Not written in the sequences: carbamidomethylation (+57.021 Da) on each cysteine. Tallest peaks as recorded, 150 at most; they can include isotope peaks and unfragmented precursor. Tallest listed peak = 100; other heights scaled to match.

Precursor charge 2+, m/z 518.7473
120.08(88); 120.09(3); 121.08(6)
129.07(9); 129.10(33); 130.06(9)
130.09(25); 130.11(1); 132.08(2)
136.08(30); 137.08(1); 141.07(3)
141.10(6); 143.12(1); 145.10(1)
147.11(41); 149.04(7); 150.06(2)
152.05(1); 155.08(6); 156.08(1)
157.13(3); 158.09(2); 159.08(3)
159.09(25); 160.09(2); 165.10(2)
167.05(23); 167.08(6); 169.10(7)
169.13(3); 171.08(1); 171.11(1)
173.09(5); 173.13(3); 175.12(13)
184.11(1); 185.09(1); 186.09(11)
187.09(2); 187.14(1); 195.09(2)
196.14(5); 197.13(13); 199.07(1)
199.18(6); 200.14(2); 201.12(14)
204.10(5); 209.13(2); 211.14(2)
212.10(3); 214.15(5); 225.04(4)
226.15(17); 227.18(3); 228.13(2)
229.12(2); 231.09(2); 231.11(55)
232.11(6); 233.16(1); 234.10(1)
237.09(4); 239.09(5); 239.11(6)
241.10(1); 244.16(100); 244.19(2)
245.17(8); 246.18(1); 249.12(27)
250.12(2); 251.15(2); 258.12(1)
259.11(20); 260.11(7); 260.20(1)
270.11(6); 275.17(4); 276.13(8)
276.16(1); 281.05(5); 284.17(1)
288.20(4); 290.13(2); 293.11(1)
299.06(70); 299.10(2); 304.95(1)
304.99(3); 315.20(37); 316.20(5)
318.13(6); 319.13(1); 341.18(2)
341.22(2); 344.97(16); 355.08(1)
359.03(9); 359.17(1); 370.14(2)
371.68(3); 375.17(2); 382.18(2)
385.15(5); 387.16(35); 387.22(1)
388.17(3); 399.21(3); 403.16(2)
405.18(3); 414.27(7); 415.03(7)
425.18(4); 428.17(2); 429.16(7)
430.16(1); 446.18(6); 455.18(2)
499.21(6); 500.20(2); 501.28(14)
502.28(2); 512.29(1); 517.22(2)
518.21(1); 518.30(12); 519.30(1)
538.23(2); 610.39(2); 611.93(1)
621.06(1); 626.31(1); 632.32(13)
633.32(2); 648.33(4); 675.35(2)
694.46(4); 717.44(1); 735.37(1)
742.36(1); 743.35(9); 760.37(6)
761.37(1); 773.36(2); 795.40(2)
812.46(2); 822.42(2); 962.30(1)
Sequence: EFQMWAPK 0.99
PTMs: none
Share of listed intensity explained: 51%
Bond coverage: 6 of 7
Order not shown by the fragments: E1-F2
What each peak is:
y2: 244.16
Imm-F: 120.08
y1: 147.11
y3: 315.20
b3-18: 387.16
y1-18: 129.10
a2: 249.12
Imm-W: 159.09
y1-17: 130.09
b2-18: 259.11
y2-18: 226.15
y4: 501.28
y5: 632.32
y6-17: 743.35
int(FQ): 276.13
y2+i: 245.17
int(AP): 169.10
int(QM): 260.11
int(MW): 318.13
int(QMW): 446.18
int(AP-28): 141.10
y6: 760.37
Imm-F+i: 121.08
y3+i: 316.20
b3: 405.18
b3-18+i: 388.17
int(MW-28): 290.13
int(QMWA): 517.22
y5+i: 633.32
y4+i: 502.28
Imm-W+i: 160.09
a2+i: 250.12
y6+i: 761.37
y1-18+i: 130.11
int(MW)+i: 319.13
int(WA): 258.12

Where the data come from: The sample material stems from Mus musculus. Recorded for this sample: material: male germ cells; fraction: fraction 3. Peptides were produced with trypsin as the protease. Instrument: Q Exactive HF, HCD.